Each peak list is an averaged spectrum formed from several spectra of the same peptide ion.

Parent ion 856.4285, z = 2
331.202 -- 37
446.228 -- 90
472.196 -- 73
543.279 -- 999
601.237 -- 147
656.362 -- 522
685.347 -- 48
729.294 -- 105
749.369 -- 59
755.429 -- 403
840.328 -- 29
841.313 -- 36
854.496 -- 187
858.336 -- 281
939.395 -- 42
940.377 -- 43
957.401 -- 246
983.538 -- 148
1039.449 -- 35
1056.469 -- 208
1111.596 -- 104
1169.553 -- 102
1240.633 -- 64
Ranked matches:
- DVEQEQEVVLPN[Deamidated]GVR (confident)
Matched intensity: 99%
Stretches of unproven order: D1-V2, E3-Q4, G13-R15
Assignments: 331.202 [y(3) +GVR], 446.228 [y(4) +N[Deamidated]], 543.279 [y(5) +P], 656.362 [y(6) +L], 755.429 [y(7) +V], 854.496 [y(8) +V], 983.538 [y(9) +E], 1111.596 [y(10) +Q], 1240.633 [y(11) +E], 749.369 [y(13)^2 +EQ], 472.196 [b(4)], 601.237 [b(5) +E], 729.294 [b(6) +Q], 858.336 [b(7) +E], 957.401 [b(8) +V], 1056.469 [b(9) +V], 1169.553 [b(10) +L], 840.328 [b(7)-18], 841.313 [b(7)-17], 939.395 [b(8)-18], 940.377 [b(8)-17], 1039.449 [b(9)-17]

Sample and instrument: Sample species: Zea mays. Ions fragmented via CID.